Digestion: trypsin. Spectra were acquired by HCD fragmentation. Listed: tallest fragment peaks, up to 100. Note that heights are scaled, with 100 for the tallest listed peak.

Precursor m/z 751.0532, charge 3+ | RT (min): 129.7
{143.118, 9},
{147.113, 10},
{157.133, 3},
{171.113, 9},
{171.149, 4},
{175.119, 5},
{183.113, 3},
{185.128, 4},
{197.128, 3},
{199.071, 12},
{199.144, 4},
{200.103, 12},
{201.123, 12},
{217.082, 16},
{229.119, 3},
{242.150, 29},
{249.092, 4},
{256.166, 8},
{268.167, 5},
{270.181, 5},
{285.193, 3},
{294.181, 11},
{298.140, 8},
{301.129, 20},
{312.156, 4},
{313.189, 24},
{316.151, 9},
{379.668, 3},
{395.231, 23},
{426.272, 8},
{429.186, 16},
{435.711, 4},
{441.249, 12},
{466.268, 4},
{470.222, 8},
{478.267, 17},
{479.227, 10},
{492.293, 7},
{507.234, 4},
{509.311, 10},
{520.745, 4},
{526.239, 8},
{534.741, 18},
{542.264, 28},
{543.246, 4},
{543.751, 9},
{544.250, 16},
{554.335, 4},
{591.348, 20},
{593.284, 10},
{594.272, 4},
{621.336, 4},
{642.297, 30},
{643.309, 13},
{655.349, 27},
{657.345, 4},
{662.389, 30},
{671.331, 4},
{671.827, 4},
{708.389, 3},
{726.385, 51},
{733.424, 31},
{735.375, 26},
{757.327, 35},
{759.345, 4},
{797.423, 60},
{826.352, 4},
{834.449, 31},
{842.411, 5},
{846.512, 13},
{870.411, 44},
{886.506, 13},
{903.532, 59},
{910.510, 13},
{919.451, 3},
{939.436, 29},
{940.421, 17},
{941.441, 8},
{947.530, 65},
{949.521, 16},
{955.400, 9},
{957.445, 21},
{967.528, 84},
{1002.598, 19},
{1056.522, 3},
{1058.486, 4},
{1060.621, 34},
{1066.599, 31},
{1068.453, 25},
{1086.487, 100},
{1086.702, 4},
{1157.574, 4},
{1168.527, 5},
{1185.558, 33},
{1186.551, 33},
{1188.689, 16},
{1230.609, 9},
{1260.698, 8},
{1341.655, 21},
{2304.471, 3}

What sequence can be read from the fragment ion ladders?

The 3+ precursor at m/z 751.0532 corresponds to a neutral mass of 2250.138 Da.

y ladder, read from the C-terminal end, beginning with water plus a proton (19.018):
y1 147.113: +128.095 = K
y2 294.181: +147.068 = F
y3 395.231: +101.050 = T
y4 542.264: +147.033 = M(+15.99)
y5 655.349: +113.085 = L/I
y6 726.385: +71.036 = A
y7 797.423: +71.038 = A
y8 910.510: +113.087 = L/I
y9 967.528: +57.018 = G
y10 1066.599: +99.071 = V
Gap from the last y ion to MH+: 1184.55 = an unassigned stretch

b series (read from the N-terminus; start 1.007, a proton):
b2 301.129: +300.122 = a gap that may be H + Y, or N + W (this step gives no order)
b3 429.186: +128.057 = Q
b5 642.297: +213.111 = a gap that may be G + R, or N + V (this step gives no order)
b6 757.327: +115.030 = D
b7 870.411: +113.084 = L/I
b8 957.445: +87.034 = S
b9 1086.487: +129.042 = E
b10 1185.558: +99.071 = V
b(n) 1341.655: +156.097 = a gap that may be R, or G + V (this step gives no order)

Result: [300.122 Da]Q[213.111 Da]DLSEVVGLAALM(ox)TFK, incomplete where a mass is shown. L stands for leucine or isoleucine, which have the same mass.

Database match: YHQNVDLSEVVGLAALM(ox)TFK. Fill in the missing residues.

300.122 = YH (calculated 300.122)
213.111 = NV (calculated 213.111)
The peptide's calculated mass is 2250.135 Da.

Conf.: 99%
Peak annotations: 147.113: y1 | 294.181: y2 | 395.231: y3 | 542.264: y4 | 655.349: y5 | 726.385: y6 | 797.423: y7 | 910.510: y8 | 967.528: y9 | 1066.599: y10 | 301.129: b2 | 429.186: b3 | 642.297: b5 | 757.327: b6 | 870.411: b7 | 435.711: b7++ | 957.445: b8 | 479.227: b8++ | 1086.487: b9 | 543.751: b9++ | 1185.558: b10 | 593.284: b10++ | 1341.655: b12 | 671.331: b12++ | 478.267: y4-CH4SO | 591.348: y5-CH4SO | 662.389: y6-CH4SO | 733.424: y7-CH4SO | 846.512: y8-CH4SO | 903.532: y9-CH4SO | 949.521: y9-H2O | 1002.598: y10-CH4SO | 939.436: b8-H2O | 940.421: b8-NH3 | 470.222: b8-H2O++ | 534.741: b9-H2O++ | 1168.527: b10-NH3 | 842.411: a7 | 1058.486: a9 | 143.118: internal GL-CO | 157.133: internal LA-CO | 171.113: internal GL | 171.149: internal VV-CO | 183.113: internal LS-H2O | 185.128: internal LA | 199.071: internal SE-H2O | 199.144: internal VV | 201.123: internal LS | 217.082: internal SE | 229.119: internal DL | 249.092: internal M(ox)T | 256.166: internal VVG | 270.181: internal VGL | 298.140: internal DLS-H2O | 316.151: internal DLS | 671.827: b12++ M+1 | 1186.551: b10 M+1
Probable co-eluting peptide: AGIAQILVNEGFIR, 2+, precursor 750.93. Ions: 175.119: y1 | 242.150: b3 | 313.189: b4 | 441.249: b5 | 492.293: y4 | 621.336: y5 | 735.375: y6 | 834.449: y7 | 947.530: y8 | 1060.621: y9